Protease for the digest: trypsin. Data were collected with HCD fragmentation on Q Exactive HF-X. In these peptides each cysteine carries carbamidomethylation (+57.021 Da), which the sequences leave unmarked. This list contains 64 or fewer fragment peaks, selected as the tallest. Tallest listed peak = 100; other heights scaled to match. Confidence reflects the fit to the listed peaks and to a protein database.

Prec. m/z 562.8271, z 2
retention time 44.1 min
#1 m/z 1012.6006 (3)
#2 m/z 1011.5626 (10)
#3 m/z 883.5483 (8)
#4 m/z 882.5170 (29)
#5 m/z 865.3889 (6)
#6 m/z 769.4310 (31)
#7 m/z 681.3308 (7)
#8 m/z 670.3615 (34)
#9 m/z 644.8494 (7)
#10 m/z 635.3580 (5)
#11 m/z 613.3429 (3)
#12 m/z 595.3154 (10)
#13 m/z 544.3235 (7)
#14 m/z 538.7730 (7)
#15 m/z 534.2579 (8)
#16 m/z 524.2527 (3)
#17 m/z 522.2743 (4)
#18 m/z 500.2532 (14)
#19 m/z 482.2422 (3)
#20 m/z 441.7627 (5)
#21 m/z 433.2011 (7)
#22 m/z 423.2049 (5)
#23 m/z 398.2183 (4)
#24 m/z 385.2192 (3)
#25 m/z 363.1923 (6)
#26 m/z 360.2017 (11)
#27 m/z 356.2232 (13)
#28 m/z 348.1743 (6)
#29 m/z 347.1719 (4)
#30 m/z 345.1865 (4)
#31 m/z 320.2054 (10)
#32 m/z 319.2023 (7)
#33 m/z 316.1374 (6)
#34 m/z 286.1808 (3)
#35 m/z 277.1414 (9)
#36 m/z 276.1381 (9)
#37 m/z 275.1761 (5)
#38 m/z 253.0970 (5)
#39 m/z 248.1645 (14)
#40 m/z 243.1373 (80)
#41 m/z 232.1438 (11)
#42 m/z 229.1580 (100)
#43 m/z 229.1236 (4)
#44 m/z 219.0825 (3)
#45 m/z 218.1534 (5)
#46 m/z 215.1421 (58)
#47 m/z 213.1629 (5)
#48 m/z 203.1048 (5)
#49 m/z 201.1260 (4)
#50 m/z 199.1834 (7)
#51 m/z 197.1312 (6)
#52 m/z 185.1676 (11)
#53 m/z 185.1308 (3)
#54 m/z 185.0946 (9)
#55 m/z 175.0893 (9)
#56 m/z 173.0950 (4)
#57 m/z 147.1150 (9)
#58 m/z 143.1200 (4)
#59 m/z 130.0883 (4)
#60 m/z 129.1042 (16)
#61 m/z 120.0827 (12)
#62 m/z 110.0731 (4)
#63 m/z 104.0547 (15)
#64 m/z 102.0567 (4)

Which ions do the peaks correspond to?
147.1150  y1
248.1645  y2
363.1923  y3
500.2532  y4
613.3429  y5
670.3615  y6
769.4310  y7
385.2192  y7^2
882.5170  y8
441.7627  y8^2
1011.5626  y9
243.1373  b2
356.2232  b3
129.1042  y1-H2O
130.0883  y1-NH3
482.2422  y4-H2O
215.1421  a2
185.1676  internal-IV-CO
213.1629  internal-IV
253.0970  internal-HD
423.2049  internal-GIHD
102.0567  imm(E)
110.0731  imm(H)

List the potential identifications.
IEIVGIHDTK
Reliability: very strong, 99%